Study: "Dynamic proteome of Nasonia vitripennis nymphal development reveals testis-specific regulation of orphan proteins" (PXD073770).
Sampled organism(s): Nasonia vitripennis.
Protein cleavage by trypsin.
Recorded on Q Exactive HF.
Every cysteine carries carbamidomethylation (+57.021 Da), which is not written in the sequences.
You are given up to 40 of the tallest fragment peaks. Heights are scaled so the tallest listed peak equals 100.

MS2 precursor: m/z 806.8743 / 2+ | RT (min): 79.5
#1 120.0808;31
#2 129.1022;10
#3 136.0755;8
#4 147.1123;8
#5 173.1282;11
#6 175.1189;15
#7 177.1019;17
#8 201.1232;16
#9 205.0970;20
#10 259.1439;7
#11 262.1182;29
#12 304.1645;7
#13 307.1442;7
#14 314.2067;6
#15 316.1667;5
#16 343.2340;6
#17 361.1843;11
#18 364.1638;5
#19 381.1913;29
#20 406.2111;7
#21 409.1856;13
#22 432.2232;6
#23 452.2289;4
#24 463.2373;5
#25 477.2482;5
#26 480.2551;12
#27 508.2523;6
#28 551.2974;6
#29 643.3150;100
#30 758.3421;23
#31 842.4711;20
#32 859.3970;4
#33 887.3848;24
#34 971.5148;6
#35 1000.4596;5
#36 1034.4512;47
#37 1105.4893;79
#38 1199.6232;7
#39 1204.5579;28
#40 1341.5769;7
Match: GFGFVAFEDPNAADR [99%]
PTMs: none; Molecular formula: C73H101N19O23; Error: +1.4 ppm; Matched intensity: 73%; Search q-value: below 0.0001; Protein's organism: Nasonia vitripennis; Observed mass: 1611.734 Da
Fragment matches:
ion	m/z
Imm-F	120.08
y1	175.12
a2	177.10
b2	205.10
b3	262.12
int GFV	304.16
y3	361.18
a4	381.19
b4	409.19
y4	432.22
b5	508.25
y6	643.32
y7	758.34
y8	887.38
y9	1034.45
y10	1105.49
y11	1204.56
Apparently also in the isolation window: TVIVDLEPGTIDAIR (2+), giving b2 201.12, b3 314.21, y8 842.47, y9 971.51, y11 1199.62